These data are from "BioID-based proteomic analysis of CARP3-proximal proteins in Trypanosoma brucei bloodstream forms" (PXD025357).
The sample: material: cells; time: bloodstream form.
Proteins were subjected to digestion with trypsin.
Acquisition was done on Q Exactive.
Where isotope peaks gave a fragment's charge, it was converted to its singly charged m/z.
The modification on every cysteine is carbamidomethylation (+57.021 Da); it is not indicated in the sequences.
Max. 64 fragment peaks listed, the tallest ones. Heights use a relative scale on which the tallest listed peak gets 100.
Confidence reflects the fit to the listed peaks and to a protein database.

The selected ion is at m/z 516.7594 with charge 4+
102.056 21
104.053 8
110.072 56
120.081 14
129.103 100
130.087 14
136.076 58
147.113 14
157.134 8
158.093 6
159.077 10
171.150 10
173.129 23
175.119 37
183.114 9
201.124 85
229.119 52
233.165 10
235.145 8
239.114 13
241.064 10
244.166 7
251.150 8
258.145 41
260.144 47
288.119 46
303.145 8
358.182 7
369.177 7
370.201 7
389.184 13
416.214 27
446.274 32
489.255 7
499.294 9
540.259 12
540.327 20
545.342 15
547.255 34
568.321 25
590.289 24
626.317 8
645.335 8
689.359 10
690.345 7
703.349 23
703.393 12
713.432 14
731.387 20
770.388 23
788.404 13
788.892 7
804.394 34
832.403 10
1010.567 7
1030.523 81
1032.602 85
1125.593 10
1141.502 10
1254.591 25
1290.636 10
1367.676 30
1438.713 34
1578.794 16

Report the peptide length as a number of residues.
Number of residues: 17.

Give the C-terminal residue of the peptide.
It is arginine (R).

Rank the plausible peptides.
  THLHHAILSNREDYAMR	99%

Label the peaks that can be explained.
{"175.119": "y1 +R", "540.259": "y4 +YAM", "1141.502": "y9", "1254.591": "y10 +L", "1367.676": "y11 +I", "1438.713": "y12 +A", "239.114": "b2 +TH", "489.255": "b4 +LH", "626.317": "b5 +H", "158.093": "y1-NH3", "358.182": "internal SNR", "102.056": "imm E", "104.053": "imm M", "110.072": "imm H", "136.076": "imm Y"}

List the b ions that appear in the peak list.
b2, b4 and b5.

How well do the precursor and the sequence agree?
The calculated m/z equals 516.7603; accordingly, the error equals -1.7 ppm.